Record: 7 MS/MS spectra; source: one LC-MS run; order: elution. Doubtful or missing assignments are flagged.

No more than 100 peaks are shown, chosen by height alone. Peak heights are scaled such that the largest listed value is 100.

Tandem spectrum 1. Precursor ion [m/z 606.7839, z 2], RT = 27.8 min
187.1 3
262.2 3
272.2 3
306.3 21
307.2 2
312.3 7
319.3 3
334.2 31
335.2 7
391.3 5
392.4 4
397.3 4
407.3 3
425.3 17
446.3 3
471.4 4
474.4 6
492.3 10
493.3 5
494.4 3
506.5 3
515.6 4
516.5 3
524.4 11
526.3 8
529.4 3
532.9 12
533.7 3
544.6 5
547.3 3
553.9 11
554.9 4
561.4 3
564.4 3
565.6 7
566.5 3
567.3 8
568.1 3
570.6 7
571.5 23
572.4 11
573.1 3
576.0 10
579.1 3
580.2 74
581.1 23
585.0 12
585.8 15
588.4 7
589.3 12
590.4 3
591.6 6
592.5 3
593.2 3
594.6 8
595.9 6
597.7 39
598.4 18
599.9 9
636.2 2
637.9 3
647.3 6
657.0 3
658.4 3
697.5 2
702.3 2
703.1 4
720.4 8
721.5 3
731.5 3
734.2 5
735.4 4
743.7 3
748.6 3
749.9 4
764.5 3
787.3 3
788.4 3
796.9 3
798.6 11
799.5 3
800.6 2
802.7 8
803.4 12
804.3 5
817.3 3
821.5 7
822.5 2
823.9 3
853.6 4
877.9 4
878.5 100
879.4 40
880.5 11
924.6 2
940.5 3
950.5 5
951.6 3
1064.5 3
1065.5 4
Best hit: FWGSELTEDK selected as M+1
Chance of being right: 0.99
Alternative assignments: none in contention
Matched peaks: 262.2 y2 +DK | 492.3 y4 +TE | 878.5 y8 | 1064.5 y9 +W | 532.9 y9++ | 334.2 b2 +FW | 720.4 b6 | 950.5 b8 +TE | 1065.5 b9 +D | 589.3 b5-H2O | 702.3 b6-H2O | 306.3 a2 | 803.4 b7-H2O or y7-H2O | 597.7 precursor-H2O++ | 590.4 b5-H2O iso1 | 721.5 b6 iso1 | 879.4 y8 iso1 | 951.6 b8 iso1

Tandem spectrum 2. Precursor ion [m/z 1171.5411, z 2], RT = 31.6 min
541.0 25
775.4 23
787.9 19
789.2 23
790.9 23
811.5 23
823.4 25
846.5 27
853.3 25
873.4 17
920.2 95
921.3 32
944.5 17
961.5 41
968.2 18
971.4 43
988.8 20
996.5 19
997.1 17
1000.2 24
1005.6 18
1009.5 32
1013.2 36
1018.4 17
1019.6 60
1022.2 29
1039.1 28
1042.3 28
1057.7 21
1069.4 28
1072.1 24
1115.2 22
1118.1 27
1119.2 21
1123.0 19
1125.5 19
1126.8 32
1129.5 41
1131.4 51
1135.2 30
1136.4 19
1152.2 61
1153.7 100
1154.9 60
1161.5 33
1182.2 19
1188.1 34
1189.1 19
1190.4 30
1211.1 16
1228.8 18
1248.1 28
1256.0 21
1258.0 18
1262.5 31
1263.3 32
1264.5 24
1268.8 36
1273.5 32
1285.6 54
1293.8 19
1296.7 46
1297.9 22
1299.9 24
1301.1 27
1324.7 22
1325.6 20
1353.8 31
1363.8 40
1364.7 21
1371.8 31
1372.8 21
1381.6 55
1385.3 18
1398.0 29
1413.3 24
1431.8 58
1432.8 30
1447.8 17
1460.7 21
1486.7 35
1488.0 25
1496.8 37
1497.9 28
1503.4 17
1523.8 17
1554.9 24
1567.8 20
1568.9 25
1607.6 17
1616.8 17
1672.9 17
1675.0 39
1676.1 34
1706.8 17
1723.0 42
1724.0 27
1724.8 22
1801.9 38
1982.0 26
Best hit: AADIAVYAAN(deam)GYTVDEVADAGER
Chance of being right: 0.85
Alternative assignments: other 0.15
Matched peaks: 1161.5 y11 | 1324.7 y12 +Y | 1381.6 y13 +G | 1496.8 y14 +N(deam) | 1567.8 y15 +A | 1801.9 y17 +YA | 775.4 b8 | 1018.4 b11 +AN(deam)G | 1982.0 b20 | 1706.8 b17-H2O | 846.5 y8 or b9 | 944.5 b10-NH3 or y9-NH3 | 961.5 y9 or b10 | 1325.6 y12 iso1 | 1497.9 y14 iso1 | 1568.9 y15 iso1

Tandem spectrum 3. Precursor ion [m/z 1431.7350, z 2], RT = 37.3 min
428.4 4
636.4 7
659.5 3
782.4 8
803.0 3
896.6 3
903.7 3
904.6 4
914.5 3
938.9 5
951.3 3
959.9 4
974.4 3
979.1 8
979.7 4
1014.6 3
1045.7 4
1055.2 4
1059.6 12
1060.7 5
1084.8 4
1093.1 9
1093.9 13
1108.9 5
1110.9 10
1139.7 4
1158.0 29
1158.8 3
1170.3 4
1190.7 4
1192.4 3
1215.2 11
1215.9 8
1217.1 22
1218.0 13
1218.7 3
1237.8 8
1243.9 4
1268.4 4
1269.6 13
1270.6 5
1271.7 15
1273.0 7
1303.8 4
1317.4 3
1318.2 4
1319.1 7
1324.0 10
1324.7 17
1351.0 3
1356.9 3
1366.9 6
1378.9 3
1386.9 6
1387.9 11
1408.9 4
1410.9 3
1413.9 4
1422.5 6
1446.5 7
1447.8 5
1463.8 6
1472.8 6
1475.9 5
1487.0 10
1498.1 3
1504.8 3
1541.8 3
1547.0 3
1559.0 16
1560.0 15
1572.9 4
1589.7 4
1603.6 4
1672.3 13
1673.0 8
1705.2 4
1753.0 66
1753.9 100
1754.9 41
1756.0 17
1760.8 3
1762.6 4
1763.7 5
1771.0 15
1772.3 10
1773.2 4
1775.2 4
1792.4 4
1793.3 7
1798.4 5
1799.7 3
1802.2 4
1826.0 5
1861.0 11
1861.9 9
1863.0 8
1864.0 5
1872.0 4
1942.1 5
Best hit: EFVGDEPFAVVLGDDIVYNPEKPALK selected as M+1
Chance of being right: 0.99
Alternative assignments: none in contention
Matched peaks: 428.4 y4 | 782.4 y7 +PEK | 896.6 y8 +N | 1059.6 y9 +Y | 1271.7 y11 +IV | 1386.9 y12 +D | 1559.0 y14 +GD | 1771.0 y16 +VL | 1093.1 y20++ | 1158.0 y21++ +E | 1215.2 y22++ +D | 1366.9 y25++ +FVG | 1190.7 b11 | 1303.8 b12 +L | 1475.9 b14 +GD | 1541.8 y14-NH3 | 1753.0 y16-H2O | 1753.9 y16-NH3 | 974.4 b9-H2O | 1572.9 b15-H2O | 1060.7 y9 iso1 | 1560.0 y14 iso1 | 1754.9 y16-NH3 iso1

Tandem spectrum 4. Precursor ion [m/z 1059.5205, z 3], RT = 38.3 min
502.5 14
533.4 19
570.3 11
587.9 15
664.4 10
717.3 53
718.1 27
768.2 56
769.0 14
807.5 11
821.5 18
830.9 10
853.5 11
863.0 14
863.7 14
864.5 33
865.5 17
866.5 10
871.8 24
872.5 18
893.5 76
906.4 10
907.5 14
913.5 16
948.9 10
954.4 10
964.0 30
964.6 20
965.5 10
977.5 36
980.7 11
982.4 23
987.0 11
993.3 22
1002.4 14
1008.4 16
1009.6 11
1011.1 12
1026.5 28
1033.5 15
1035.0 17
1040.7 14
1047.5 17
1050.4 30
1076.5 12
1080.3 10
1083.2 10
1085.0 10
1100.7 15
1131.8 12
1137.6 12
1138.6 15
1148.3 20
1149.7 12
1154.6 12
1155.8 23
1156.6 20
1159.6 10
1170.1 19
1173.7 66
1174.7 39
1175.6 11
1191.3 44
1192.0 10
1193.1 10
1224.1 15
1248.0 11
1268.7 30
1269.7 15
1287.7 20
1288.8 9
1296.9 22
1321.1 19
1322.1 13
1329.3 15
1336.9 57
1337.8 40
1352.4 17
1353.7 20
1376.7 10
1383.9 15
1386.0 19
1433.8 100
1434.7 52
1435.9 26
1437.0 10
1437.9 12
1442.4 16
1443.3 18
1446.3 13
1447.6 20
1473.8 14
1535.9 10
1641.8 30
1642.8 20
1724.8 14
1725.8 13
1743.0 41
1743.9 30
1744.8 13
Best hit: NVAGLEGANSIELDEETPYPVISLMEEQK selected as M+1
Chance of being right: 0.99
Alternative assignments: none in contention
Matched peaks: 533.4 y4 | 664.4 y5 +M | 864.5 y7 +SL | 977.5 y8 +I | 1076.5 y9 +V | 1173.7 y10 +P | 1433.8 y12 +PY | 717.3 y12++ | 768.2 y13++ +T | 954.4 y16++ +DEE | 1011.1 y17++ +L | 1296.9 y23++ | 1446.3 y26++ +GLE | 913.5 b10 | 1026.5 b11 +I | 1268.7 b13 +EL | 1641.8 b16 +DEE | 821.5 b16++ | 1743.0 b17 +T | 1050.4 b20++ +PYP | 1137.6 b12-H2O | 1138.6 b12-NH3 | 1724.8 b17-H2O | 1191.3 b23-H2O++ | 1442.4 b27-H2O++ | 865.5 y7 iso1 | 1174.7 y10 iso1 | 1269.7 b13 iso1 | 1434.7 y12 iso1 | 1642.8 b16 iso1 | 1725.8 b17-H2O iso1 | 1743.9 b17 iso1

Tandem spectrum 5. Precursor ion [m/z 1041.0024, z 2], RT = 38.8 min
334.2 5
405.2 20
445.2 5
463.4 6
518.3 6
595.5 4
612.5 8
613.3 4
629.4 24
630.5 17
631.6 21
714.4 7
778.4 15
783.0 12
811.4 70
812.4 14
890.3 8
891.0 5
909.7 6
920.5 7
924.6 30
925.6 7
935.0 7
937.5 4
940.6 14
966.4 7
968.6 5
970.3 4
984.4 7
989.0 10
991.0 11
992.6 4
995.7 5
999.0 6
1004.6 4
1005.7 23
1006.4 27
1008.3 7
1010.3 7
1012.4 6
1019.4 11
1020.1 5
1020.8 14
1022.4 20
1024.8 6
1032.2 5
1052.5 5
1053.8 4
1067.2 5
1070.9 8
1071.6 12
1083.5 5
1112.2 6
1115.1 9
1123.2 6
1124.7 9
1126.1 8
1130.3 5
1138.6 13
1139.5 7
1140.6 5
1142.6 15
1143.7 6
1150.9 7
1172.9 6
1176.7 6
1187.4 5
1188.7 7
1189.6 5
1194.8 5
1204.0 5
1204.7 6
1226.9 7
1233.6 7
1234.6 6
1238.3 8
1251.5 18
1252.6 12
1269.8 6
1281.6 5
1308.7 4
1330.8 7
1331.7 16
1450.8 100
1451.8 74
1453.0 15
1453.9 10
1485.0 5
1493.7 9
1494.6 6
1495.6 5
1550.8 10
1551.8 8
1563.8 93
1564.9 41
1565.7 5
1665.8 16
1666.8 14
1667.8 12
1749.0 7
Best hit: LSTIN(deam)GYGMAFLPYMC(cam)IK selected as M+1
Chance of being right: 0.80
Alternative assignments: other 0.20
Matched peaks: 714.4 y5 | 811.4 y6 +P | 924.6 y7 +L | 1071.6 y8 +F | 1142.6 y9 +A | 1330.8 y11 +GM | 1493.7 y12 +Y | 1550.8 y13 +G | 1665.8 y14 +N(deam) | 890.3 y15++ +I | 940.6 y16++ +T | 1269.8 b12 | 920.5 b9-H2O | 992.6 b10-NH3 | 1138.6 b11-H2O | 812.4 y6 iso1 | 925.6 y7 iso1 | 1143.7 y9 iso1 | 1494.6 y12 iso1 | 1551.8 y13 iso1 | 1666.8 y14 iso1

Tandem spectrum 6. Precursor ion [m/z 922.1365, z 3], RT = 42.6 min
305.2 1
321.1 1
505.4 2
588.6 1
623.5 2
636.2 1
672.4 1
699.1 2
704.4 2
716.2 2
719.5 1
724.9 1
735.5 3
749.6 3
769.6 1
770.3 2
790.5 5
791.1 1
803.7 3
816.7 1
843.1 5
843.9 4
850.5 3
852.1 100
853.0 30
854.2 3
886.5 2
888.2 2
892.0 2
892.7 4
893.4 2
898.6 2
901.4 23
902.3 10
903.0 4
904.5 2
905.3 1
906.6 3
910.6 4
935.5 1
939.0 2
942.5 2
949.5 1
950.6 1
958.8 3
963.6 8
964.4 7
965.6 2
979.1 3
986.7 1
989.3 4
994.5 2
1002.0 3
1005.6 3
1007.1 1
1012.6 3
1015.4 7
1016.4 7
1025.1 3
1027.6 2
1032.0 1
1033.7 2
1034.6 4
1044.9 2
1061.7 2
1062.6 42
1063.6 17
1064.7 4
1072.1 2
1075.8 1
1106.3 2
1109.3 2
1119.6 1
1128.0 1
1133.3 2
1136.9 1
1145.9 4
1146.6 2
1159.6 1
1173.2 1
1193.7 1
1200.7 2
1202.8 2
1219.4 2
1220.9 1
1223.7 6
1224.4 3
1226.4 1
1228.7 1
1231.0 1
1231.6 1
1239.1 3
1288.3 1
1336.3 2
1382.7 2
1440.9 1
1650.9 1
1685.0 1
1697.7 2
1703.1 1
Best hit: IMDYVIDIVPNN(deam)DGSLTLSDLLGGTK
Chance of being right: 0.45
Alternative assignments: IMDYVIDIVPN(deam)NDGSLTLSDLLGGTK 0.30; other 0.25
Same sequence; the site is what is uncertain.
Matched peaks (top candidate): 790.5 y8 | 803.7 y16++ | 852.1 y17++ +P | 901.4 y18++ +V | 1072.1 y21++ +IDI | 735.5 b6 | 850.5 b7 +D | 963.6 b8 +I | 1062.6 b9 +V | 1145.9 b21++ | 843.1 y17-H2O++ | 979.1 b18-H2O++ | 1063.6 b9 iso1

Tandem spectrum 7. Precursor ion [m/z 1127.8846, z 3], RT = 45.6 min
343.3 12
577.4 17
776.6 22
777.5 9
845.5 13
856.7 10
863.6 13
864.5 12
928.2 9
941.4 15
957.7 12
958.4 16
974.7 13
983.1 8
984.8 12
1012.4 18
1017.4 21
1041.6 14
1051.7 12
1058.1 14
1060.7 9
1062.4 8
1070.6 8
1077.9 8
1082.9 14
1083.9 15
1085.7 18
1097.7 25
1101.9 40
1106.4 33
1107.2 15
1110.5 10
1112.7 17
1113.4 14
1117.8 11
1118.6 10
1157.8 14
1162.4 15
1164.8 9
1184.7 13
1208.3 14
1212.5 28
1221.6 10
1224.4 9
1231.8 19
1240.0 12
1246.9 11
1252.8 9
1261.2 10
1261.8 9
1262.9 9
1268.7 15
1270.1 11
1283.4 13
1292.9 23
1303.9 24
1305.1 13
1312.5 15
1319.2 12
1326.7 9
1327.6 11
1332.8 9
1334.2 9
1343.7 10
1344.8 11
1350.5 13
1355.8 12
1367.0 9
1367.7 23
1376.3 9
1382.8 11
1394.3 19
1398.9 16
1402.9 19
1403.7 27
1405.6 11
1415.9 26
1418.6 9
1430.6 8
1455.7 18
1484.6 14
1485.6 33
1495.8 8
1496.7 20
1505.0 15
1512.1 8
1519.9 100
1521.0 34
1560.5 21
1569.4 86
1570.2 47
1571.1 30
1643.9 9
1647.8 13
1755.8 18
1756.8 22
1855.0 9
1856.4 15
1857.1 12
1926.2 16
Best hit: C(cam)INLAAAMIQAGEADIIVAGGMESMSGAAYAVPK selected as M+1
Chance of being right: 0.90
Alternative assignments: none in contention
Matched peaks: 343.3 y3 +VPK | 577.4 y5 +YA | 776.6 y8 +GAA | 863.6 y9 +S | 1455.7 y15 | 1083.9 y22++ | 1112.7 y23++ +G | 1212.5 y25++ +QA | 1268.7 y26++ +I | 1334.2 y27++ +M | 1405.6 y29++ +AA | 958.4 b9 | 1157.8 b11 +QA | 1343.7 b13 +GE | 1755.8 b17 | 1855.0 b18 +V | 928.2 b18++ | 1402.9 b29++ | 1484.6 b30++ +Y | 1519.9 b31++ +A | 1569.4 b32++ +V | 941.4 b9-NH3 | 1326.7 b13-NH3 | 1560.5 b32-H2O++ | 845.5 b8 or y9-H2O | 777.5 y8 iso1 | 1756.8 b17 iso1

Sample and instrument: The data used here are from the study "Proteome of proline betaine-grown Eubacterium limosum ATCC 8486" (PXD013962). Source organism: Eubacterium limosum. The study asks which enzymes let the human gut acetogen Eubacterium limosum demethylate proline betaine to N-methyl proline. Cells grown on defined medium with proline betaine were profiled by proteomics, and the proteomes were compared with lactate-grown cells to find the proline betaine:tetrahydrofolate methyltransferase system. Recorded for this sample: strain: ATCC 8486; material: cells; medium: defined medium with 50 mM proline betaine; treatment: growth substrate proline betaine. The peptides come from proteins digested with trypsin. Measurements were performed with Orbitrap Fusion as the instrument. Fragment m/z values are accurate only to about 0.5.